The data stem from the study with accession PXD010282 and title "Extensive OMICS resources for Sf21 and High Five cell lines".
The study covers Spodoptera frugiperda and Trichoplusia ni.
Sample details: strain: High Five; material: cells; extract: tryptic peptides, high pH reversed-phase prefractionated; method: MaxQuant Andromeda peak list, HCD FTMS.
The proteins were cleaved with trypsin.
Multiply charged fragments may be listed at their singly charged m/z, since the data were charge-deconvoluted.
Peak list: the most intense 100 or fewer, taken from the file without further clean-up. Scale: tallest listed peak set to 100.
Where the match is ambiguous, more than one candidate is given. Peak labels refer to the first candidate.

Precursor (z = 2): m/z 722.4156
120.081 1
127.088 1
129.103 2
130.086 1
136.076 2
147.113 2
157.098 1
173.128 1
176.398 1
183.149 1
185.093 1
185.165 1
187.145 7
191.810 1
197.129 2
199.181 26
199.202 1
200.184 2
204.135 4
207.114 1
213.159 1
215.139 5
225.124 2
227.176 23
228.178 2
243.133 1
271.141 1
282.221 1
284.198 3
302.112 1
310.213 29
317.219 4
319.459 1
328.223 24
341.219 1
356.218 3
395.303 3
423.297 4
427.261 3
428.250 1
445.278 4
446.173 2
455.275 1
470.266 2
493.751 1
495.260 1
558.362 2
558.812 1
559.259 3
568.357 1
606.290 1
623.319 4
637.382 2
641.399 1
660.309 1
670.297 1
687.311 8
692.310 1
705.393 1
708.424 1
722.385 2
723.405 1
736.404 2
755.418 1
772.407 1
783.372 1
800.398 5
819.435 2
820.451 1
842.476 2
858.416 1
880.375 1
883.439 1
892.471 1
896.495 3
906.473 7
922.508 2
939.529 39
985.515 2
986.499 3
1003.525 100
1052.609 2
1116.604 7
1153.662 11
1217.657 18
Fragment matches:
y9: 1003.525
y9-CH4SO: 939.529
b3-H2O: 310.213
a2: 199.181
b3: 328.223
b2: 227.176
y11: 1217.657
y11-CH4SO: 1153.662
internal-PSNM[Oxidation]LQ: 687.311
internal-IT-CO: 187.145
y8: 906.473
y10: 1116.604
internal-IT: 215.139
y2: 204.135
b4-H2O: 423.297
y4: 445.278
y3: 317.219
y9-NH3: 986.499
y5: 558.362
y7: 819.435
y10-CH4SO: 1052.609
y1: 147.113
internal-PSNM[Oxidation]: 446.173
b2 iso1: 228.178
a2 iso1: 200.184
y8-CH4SO: 842.476
internal-IT-H2O: 197.129
y1-H2O: 129.103
y9-H2O: 985.515
y6: 705.393
internal-PS: 185.093
y10++: 558.812
y6-CH4SO: 641.399
y4-NH3: 428.250
y9-NH3++: 493.751
y1-NH3: 130.086
internal-PS-CO: 157.098
First choice: IITLPSNM[Oxidation]LQLGK (secure)
PTMs: oxidation on M8
Molecular formula: C64H114N16O19S
Calculated monoisotopic mass: 1442.8167 Da
Intensity explained: 85%
Stretches of unproven order: none